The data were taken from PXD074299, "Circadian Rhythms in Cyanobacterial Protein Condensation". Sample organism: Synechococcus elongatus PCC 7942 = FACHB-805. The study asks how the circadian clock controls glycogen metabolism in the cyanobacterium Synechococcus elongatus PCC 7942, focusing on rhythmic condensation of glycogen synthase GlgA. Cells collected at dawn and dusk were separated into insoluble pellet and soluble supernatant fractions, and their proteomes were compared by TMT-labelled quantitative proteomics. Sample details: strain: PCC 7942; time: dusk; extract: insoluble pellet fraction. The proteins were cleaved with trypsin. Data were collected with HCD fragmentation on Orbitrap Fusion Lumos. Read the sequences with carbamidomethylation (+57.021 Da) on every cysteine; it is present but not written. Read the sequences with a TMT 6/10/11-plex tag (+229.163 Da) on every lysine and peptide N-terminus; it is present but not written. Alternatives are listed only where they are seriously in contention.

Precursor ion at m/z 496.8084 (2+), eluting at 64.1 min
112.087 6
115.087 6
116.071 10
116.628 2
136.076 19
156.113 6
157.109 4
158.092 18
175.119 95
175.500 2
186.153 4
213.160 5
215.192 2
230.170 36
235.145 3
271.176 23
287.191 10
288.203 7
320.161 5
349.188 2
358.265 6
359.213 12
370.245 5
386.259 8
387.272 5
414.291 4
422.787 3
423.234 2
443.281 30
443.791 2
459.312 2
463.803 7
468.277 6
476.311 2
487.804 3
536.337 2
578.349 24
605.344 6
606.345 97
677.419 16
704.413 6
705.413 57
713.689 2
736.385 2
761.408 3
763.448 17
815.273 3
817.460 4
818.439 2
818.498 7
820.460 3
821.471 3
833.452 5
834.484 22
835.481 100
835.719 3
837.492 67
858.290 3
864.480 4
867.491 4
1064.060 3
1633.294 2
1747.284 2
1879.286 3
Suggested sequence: GVGYVLR [likely, 80%]; alternatively GVGYVIR [unlikely, 20%]
Mass alone cannot separate the I and L versions.
Peak labels (first sequence): 606.345 [b4] | 175.119 [y1] | 705.413 [b5] | 230.170 [whole tag] | 443.281 [b3] | 578.349 [a4] | 271.176 [y2-NH3] | 136.076 [Imm-Y] | 158.092 [y1-NH3] | 677.419 [a5] | 287.191 [b1] | 386.259 [b2] | 288.203 [y2] | 818.498 [b6] | 358.265 [a2] | 112.087 [Imm-R-NH3] | 387.272 [y3] | 370.245 [y3-NH3] | 320.161 [internal-VGY] | 213.160 [internal-VL] | 157.109 [y1-H2O] | 487.804 [p-H2O++]